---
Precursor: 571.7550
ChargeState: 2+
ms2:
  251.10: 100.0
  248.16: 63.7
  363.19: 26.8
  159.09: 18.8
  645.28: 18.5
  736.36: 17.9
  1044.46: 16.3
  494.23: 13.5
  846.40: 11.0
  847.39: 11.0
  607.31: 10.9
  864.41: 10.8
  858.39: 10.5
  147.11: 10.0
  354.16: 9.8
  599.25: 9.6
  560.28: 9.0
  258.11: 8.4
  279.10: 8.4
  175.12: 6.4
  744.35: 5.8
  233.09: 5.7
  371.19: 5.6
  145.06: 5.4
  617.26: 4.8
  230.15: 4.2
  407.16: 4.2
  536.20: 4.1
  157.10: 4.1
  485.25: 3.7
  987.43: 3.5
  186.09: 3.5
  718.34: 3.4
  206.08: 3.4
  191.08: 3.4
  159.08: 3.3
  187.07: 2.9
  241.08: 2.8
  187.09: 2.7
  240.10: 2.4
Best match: MLDEQYDTK
Reliability: moderate
Annotated peaks: 147.11 (y1) | 248.16 (y2) | 363.19 (y3) | 617.26 (b5) | 230.15 (y2-H2O) | 599.25 (b5-H2O) | 407.16 (int QYD) | 536.20 (int DEQY)

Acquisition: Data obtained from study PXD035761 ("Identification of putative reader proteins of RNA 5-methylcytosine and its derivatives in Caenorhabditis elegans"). Sample species: Caenorhabditis elegans. Digestion enzyme: trypsin. Acquisition instrument: Q Exactive. Multiply charged fragments may be listed at their singly charged m/z, since the data were charge-deconvoluted.